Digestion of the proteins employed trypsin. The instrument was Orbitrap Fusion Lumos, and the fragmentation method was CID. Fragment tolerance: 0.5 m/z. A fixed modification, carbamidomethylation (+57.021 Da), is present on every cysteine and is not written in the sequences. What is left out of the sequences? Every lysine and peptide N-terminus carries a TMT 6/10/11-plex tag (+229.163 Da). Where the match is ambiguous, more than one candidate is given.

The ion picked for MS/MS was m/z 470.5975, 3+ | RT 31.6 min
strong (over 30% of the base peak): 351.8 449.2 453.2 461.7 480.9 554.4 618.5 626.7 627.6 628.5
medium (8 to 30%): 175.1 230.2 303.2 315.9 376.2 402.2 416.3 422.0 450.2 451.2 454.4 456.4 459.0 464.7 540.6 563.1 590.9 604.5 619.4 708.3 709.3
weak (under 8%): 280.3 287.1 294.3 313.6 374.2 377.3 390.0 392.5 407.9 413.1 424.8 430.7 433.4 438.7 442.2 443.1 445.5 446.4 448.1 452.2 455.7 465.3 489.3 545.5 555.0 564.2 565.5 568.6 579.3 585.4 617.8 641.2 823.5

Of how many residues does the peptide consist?
The peptide is 7 residues long.

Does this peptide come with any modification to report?
No.

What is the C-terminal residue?
Arginine, i.e. R.

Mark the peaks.
y1+ 175.1; y2+ 303.2; b2++ 351.8; b3++ 416.3; p-H2O+++ 464.7; b4++ 480.9; b5++ 554.4; y4+ 579.3; b6++ 618.5; y5+ 708.3; y5+ 13C 709.3; y6+ 823.5

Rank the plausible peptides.
- KDEEFQR [0.99]

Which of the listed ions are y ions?
y1, y2, y4, y5 and y6.

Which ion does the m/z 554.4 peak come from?
The signal at m/z 554.4 corresponds to b5++, namely the first 5 residues (KDEEF), charge 2+.